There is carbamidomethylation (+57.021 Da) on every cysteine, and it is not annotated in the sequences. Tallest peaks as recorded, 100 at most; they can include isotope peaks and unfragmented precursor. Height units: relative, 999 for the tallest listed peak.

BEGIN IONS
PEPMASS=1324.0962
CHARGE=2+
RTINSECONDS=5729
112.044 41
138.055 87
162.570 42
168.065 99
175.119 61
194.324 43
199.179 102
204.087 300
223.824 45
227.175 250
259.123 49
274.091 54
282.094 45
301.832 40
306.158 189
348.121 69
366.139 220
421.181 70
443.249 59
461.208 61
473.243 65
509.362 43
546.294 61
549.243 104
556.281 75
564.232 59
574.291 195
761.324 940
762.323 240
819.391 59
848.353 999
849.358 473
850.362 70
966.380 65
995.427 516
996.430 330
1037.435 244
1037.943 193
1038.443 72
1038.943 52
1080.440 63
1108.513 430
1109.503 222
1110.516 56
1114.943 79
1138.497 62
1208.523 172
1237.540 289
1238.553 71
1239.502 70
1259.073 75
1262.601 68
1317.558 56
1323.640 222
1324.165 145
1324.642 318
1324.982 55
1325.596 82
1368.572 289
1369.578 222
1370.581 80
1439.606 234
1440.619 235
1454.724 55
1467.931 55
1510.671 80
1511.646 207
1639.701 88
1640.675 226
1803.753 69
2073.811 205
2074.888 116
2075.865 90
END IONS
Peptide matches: {"LLMDTPSSYEAAMELFSPDQDMR": "confident"}
PTMs: none
Formula: C113H175N27O40S3
Calculated mass: 2646.1652 Da
Precursor error: +4.8 ppm
From protein: Uteroglobin (SCGB1A1, P11684)
Protein's organism: Homo sapiens
Cleavage: one end was not made by the enzyme
Residues whose order the peaks leave open: M3-D4, P6-Y9, P18-D19
Peak identities: {"175.119": "y1", "306.158": "y2", "421.181": "y3", "549.243": "y4", "761.324": "y6", "848.353": "y7", "995.427": "y8", "1108.513": "y9", "1237.540": "y10", "1368.572": "y11", "1439.606": "y12", "1510.671": "y13", "1639.701": "y14", "1037.435": "y18 2+", "227.175": "b2", "473.243": "b4", "574.291": "b5", "1208.523": "b11", "556.281": "b5-H2O", "199.179": "a2", "546.294": "a5", "348.121": "internal MDT", "461.208": "internal LMDT", "564.232": "internal PSSYE", "762.323": "y6 M+1", "849.358": "y7 M+1", "850.362": "y7 M+2", "996.430": "y8 M+1", "1037.943": "y18 2+ M+1", "1038.443": "y18 2+ M+2", "1038.943": "y18 2+ M+3", "1238.553": "y10 M+1", "1369.578": "y11 M+1", "1370.581": "y11 M+2", "1440.619": "y12 M+1"}

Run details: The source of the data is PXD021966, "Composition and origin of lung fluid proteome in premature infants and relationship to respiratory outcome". Source species: Homo sapiens. Sample details: material: tracheal aspirate; clinical group: intubated premature infant with lung injury. Enzymatic digestion was performed using trypsin. Acquisition: HCD on Q Exactive.